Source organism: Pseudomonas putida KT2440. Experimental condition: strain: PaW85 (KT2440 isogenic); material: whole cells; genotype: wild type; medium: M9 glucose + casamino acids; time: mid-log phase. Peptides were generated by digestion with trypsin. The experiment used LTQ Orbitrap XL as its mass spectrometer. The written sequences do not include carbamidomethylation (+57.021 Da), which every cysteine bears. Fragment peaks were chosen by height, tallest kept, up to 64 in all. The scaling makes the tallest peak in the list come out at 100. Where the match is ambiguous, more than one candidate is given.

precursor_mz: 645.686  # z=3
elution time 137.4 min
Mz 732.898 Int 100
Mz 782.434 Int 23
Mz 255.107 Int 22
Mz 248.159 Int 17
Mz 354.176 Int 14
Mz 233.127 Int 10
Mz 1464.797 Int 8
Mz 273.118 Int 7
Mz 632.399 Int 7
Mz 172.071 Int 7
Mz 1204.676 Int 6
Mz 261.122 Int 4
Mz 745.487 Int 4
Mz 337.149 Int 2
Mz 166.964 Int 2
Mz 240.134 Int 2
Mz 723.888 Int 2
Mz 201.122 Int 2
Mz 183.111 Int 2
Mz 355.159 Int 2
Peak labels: 248.16 is y2+, 632.40 is y6+, 745.49 is y7+, 1204.68 is y11+, 1464.80 is y13+, 732.90 is y13++, 782.43 is y14++, 172.07 is b2+, 273.12 is b3+, 723.89 is y13-H2O++, 255.11 is b3-H2O+, 354.18 is b4-H2O+, 355.16 is b4-NH3+, 183.11 is internal TV-H2O, 201.12 is internal TV, 233.13 is internal PY-CO, 261.12 is internal PY
Best candidate: NGTVVPYTDDKITVAITK, probability 0.90
Modified residues: none | Chemical formula: C86H143N21O29 | Protein match: Ribonucleoside-diphosphate reductase (nrdA, Q88NM8) | Organism: Pseudomonas putida | Measured neutral mass: 1934.036 Da